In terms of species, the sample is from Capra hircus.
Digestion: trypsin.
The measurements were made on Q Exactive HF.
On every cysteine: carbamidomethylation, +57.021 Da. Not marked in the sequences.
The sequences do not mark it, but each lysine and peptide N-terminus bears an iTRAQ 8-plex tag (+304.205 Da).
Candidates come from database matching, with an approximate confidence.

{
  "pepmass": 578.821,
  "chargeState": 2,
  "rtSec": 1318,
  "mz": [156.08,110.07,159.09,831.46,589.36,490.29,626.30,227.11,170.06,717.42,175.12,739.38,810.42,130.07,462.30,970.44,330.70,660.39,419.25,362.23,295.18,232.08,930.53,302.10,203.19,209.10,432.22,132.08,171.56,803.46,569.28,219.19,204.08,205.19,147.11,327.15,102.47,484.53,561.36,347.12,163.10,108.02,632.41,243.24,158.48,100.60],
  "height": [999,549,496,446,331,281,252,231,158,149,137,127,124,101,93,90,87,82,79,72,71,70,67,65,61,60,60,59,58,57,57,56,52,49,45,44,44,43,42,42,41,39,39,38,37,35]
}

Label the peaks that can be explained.
156.08 y1, 110.07 H immonium, 831.46 b7, 589.36 b4, 490.29 b3, 227.11 y2, 717.42 b6, 462.30 a3, 660.39 b5, 419.25 b2, 362.23 b1, 930.53 b8, 803.46 a7, 561.36 a4

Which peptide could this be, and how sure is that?
GGAVAGNVAH
Match probability: 99%